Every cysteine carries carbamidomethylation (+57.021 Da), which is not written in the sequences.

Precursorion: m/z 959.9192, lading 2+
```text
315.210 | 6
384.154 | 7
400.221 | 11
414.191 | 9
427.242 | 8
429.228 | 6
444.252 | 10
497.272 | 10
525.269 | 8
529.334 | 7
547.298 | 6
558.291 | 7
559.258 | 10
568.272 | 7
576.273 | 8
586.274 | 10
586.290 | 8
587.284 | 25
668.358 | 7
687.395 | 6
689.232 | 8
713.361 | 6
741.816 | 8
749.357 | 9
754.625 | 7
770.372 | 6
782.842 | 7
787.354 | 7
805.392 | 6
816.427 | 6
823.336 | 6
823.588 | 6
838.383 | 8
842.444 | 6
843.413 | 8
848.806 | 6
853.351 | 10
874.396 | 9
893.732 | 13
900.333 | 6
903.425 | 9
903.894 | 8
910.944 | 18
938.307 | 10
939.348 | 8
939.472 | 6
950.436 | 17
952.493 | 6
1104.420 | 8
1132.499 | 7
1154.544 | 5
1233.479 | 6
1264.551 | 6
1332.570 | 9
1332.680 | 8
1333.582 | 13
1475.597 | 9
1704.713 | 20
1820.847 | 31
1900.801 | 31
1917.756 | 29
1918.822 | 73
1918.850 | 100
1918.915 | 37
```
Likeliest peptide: TITQIEEFS[+79.9663]DVNEGEK
Match confidence: 0.90
Next best: none found
PTMs: phosphorylation on S9
Molecular formula: C78H124N19O35P
Monoisotopic mass: 1917.8245 Da
Mass error: -0.3 ppm
Share of listed intensity explained: 25%
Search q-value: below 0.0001
From protein: Polycomb protein SUZ12 (SUZ12, Q15022)
Position in protein: 596-611
Marked peaks:
```text
315.210 | 6 = ?
384.154 | 7 = ?
400.221 | 11 = ?
414.191 | 9 = ?
427.242 | 8 = ?
429.228 | 6 = ?
444.252 | 10 = b4
497.272 | 10 = ?
525.269 | 8 = ?
529.334 | 7 = ?
547.298 | 6 = ?
558.291 | 7 = ?
559.258 | 10 = ?
568.272 | 7 = ?
576.273 | 8 = y5
586.274 | 10 = ?
586.290 | 8 = ?
587.284 | 25 = ?
668.358 | 7 = b6-H2O
687.395 | 6 = ?
689.232 | 8 = ?
713.361 | 6 = ?
741.816 | 8 = ?
749.357 | 9 = ?
754.625 | 7 = ?
770.372 | 6 = ?
782.842 | 7 = ?
787.354 | 7 = ?
805.392 | 6 = ?
816.427 | 6 = ?
823.336 | 6 = ?
823.588 | 6 = ?
838.383 | 8 = ?
842.444 | 6 = ?
843.413 | 8 = ?
848.806 | 6 = ?
853.351 | 10 = ?
874.396 | 9 = ?
893.732 | 13 = ?
900.333 | 6 = ?
903.425 | 9 = ?
903.894 | 8 = ?
910.944 | 18 = precursor-H3PO4^2
938.307 | 10 = ?
939.348 | 8 = y8-H2O
939.472 | 6 = ?
950.436 | 17 = ?
952.493 | 6 = ?
1104.420 | 8 = y9
1132.499 | 7 = ?
1154.544 | 5 = ?
1233.479 | 6 = y10
1264.551 | 6 = y11-H3PO4
1332.570 | 9 = ?
1332.680 | 8 = ?
1333.582 | 13 = ?
1475.597 | 9 = y12
1704.713 | 20 = y14
1820.847 | 31 = ?
1900.801 | 31 = ?
1917.756 | 29 = ?
1918.822 | 73 = ?
1918.850 | 100 = precursor
1918.915 | 37 = ?
```

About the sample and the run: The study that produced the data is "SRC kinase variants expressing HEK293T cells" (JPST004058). This sample is of Homo sapiens origin. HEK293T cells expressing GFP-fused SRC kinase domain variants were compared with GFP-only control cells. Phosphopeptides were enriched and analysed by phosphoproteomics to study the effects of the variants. Conditions of this sample: strain: HEK293T; material: cell lysate; extract: TiO2 phosphopeptide enrichment. For digestion, trypsin was used.